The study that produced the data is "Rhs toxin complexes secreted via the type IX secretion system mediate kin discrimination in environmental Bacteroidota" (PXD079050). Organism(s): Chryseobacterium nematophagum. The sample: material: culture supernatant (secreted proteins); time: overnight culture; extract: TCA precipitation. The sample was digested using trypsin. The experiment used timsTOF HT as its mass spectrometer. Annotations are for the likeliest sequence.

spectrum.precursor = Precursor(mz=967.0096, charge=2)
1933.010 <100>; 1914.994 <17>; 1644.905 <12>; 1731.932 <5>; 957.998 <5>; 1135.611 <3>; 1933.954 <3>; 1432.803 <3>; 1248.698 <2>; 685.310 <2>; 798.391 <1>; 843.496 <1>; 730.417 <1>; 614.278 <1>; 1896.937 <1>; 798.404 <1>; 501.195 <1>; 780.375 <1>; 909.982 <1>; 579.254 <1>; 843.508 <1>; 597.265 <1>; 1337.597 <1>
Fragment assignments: 1933.01 (parent+), 1644.91 (y14+), 1731.93 (y15+), 958.00 (parent-H2O++), 1135.61 (y9+), 1432.80 (y12+), 1248.70 (y10+), 685.31 (b7+), 730.42 (y6+), 614.28 (b6+), 798.40 (b8+), 501.20 (b5+), 909.98 (y16++), 843.51 (y7+)
Ranked matches:
1. NSSPDLAIEYLNKAIER 0.99
Molecular formula: C84H137N23O29
Mass error: +4.9 ppm
Intensity explained: 83%
Bond coverage: 9 of 16
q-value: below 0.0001
Neutral mass: 1932.005 Da